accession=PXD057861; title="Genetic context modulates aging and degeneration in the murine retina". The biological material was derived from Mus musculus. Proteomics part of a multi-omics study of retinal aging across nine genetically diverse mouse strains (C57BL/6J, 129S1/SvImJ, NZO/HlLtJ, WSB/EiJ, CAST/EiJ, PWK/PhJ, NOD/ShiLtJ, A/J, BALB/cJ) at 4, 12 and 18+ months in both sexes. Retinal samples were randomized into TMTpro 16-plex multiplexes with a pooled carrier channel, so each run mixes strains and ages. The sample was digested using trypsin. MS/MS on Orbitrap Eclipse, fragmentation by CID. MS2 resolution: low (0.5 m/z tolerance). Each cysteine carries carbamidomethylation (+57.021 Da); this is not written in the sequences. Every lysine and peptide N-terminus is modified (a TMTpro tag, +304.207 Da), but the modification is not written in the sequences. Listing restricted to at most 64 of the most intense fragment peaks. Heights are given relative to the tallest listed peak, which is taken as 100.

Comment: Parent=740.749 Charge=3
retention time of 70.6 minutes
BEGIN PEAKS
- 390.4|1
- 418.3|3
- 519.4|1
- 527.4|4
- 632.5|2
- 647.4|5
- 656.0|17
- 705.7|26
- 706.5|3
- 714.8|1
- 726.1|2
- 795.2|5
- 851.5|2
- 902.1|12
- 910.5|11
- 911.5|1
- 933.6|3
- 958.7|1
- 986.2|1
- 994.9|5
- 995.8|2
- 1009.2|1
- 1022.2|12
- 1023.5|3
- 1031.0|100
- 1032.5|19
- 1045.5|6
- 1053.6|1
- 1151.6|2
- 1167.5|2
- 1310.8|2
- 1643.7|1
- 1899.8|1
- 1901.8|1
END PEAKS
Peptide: ITIYDQENFQGKR - 99%
Modifications: only the fixed ones; Molecular formula: C87[13C]14H160N22[15N]4O29; Share of listed intensity explained: 35%; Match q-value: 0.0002; Residues whose order the peaks leave open: Y4-D5, Q6-E7, N8-K12
Labelled peaks:
  418.3 b1
  519.4 b2
  527.4 y6++
  632.5 b3
  656.0 y8++
  705.7 b9-H2O++
  795.2 y10++
  902.1 y12++
  910.5 b5
  911.5 b5 isotope
  1023.5 b12++
  1053.6 y6
  1167.5 b7
  1310.8 y8